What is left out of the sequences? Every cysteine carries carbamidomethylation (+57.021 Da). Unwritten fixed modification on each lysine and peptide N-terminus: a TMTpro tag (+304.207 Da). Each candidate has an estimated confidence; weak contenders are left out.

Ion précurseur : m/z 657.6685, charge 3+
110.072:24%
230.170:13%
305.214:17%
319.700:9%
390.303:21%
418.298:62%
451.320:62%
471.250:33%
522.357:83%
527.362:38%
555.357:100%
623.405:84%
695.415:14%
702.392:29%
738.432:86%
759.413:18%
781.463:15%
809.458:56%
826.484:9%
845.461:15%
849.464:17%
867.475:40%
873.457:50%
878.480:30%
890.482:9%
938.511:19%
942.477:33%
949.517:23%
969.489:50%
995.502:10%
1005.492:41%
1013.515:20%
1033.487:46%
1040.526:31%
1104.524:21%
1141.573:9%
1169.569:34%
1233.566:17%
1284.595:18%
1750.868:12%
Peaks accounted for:
immonium H	110.072
whole tag	305.214
a1+	390.303
b1+	418.298
y1+	451.320
y2+	522.357
a2+	527.362
b2+	555.357
y3+	623.405
b4-CH4SO+	695.415
b3+	702.392
y4+	738.432
b4+	759.413
b5-CH4SO+	809.458
a5+	845.461
y5-H2O+	849.464
y5+	867.475
b5+	873.457
y6+	938.511
b6-CH4SO+	969.489
a6+	1005.492
b6+	1033.487
b7-CH4SO+	1040.526
b7+	1104.524
b8-CH4SO+	1169.569
b8+	1233.566
b9-CH4SO+	1284.595
Proposed peptide: IHM(+15.99)GNCAEN(+0.98)TAK
Posterior probability: 99%
Alternative assignments: none
Chemical formula: C69[13C]14H137N19[15N]4O27S2 | Calculated monoisotopic mass: 1969.9847 Da | Precursor error: -0.5 ppm | Explained intensity: 83% | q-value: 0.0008 | Protein: acetyl-CoA C-acetyltransferase (ACAT1, A0A9F2R6Q9) | Protein positions: 179-190 | Measured neutral mass: 1969.984 Da | Order not fixed by the main ion series: none

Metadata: Species sampled: Python bivittatus. Sample details: material: heart ventricle tissue; mixed: pooled feeding timepoints (TMT multiplex). The proteins had been digested by trypsin. The data come from Q Exactive HF-X. Fragment m/z values are singly charged equivalents where a charge could be assigned, and as recorded otherwise.